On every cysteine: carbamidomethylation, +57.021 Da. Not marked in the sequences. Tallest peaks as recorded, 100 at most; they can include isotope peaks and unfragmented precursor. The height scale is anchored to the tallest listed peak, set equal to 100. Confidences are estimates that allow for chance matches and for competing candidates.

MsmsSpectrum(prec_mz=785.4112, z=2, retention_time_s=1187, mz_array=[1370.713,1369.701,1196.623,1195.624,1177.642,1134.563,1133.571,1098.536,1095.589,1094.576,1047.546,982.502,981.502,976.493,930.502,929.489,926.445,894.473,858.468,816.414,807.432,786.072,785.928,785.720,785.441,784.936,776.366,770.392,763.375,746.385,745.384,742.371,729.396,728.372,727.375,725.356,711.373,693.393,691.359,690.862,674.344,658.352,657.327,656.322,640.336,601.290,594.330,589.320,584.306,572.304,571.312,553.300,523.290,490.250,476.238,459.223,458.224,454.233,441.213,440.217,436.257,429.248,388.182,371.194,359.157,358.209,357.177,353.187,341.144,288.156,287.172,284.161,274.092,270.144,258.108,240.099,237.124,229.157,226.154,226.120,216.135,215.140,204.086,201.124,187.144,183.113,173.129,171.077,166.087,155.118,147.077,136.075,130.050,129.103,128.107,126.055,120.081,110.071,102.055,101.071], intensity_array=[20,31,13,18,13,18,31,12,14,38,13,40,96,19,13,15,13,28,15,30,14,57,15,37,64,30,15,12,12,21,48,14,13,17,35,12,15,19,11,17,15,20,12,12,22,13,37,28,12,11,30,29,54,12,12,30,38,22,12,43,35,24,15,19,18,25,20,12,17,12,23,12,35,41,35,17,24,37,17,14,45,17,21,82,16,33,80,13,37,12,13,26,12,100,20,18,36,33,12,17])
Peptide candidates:
* VTSSTISSNVASKAAF [99%]
Mods: none
Calculated mass: 1568.8046 Da
Precursor error: +2.1 ppm
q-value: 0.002
Neutral mass: 1568.808 Da
Specificity: one end was not made by the enzyme
Residues the ladder does not order: V1-T2, K13-A14
Interpreted peaks: 166.087 is y1 | 237.124 is y2 | 436.257 is y4 | 523.290 is y5 | 594.330 is y6 | 693.393 is y7 | 807.432 is y8 | 894.473 is y9 | 981.502 is y10 | 1094.576 is y11 | 1195.624 is y12 | 1369.701 is y14 | 201.124 is b2 | 288.156 is b3 | 476.238 is b5 | 589.320 is b6 | 763.375 is b8 | 976.493 is b10 | 1047.546 is b11 | 183.113 is b2-H2O | 270.144 is b3-H2O | 357.177 is b4-H2O | 458.224 is b5-H2O | 571.312 is b6-H2O | 658.352 is b7-H2O | 745.384 is b8-H2O | 173.129 is a2 | 187.144 is internal TI-CO | 215.140 is internal TI | 216.135 is internal SK | 287.172 is internal ASK | 358.209 is internal ASKA | 388.182 is internal SSNV | 120.081 is imm F | 746.385 is b8-H2O isotope | 982.502 is y10 isotope | 1095.589 is y11 isotope | 1196.623 is y12 isotope | 1370.713 is y14 isotope

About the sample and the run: Sample origin: Homo sapiens. The sample: material: sperm; extract: acid-extracted protamines, gel bands of protamine 1 and 2. Cleavage enzyme: chymotrypsin. Acquisition instrument: Orbitrap Fusion Lumos.